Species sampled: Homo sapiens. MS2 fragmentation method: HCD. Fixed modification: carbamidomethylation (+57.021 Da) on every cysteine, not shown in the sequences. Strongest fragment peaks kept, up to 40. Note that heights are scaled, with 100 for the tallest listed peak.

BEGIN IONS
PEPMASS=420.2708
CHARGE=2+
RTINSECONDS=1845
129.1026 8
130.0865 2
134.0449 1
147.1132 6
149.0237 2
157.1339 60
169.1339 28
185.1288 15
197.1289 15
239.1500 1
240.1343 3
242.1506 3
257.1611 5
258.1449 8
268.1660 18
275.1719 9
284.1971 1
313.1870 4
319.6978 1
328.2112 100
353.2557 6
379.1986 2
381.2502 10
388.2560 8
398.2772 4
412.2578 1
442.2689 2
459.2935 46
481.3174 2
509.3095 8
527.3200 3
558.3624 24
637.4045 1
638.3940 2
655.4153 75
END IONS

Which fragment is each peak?
328.2112 is y6++, 655.4153 is y6+, 157.1339 is a2+, 459.2935 is y4+, 169.1339 is internal PV-CO, 558.3624 is y5+, 268.1660 is internal PVA, 197.1289 is internal PV, 185.1288 is b2+, 381.2502 is b4+, 275.1719 is y2+, 509.3095 is internal PVALQ, 258.1449 is y2-NH3+, 388.2560 is y3+, 129.1026 is y1-H2O+, 147.1132 is y1+, 353.2557 is a4+, 257.1611 is y2-H2O+, 313.1870 is internal ALQ, 242.1506 is internal LQ, 130.0865 is y1-NH3+, 638.3940 is y6-NH3+, 442.2689 is y4-NH3+, 319.6978 is y6-NH3++, 412.2578 is internal VALQ, 284.1971 is internal VAL

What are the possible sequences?
AIPVALQK
Chance of being right: 99%

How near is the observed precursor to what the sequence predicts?
The calculated m/z is 420.2711, so the error is -0.7 ppm.

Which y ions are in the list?
y1, y2, y3, y4, y5 and y6.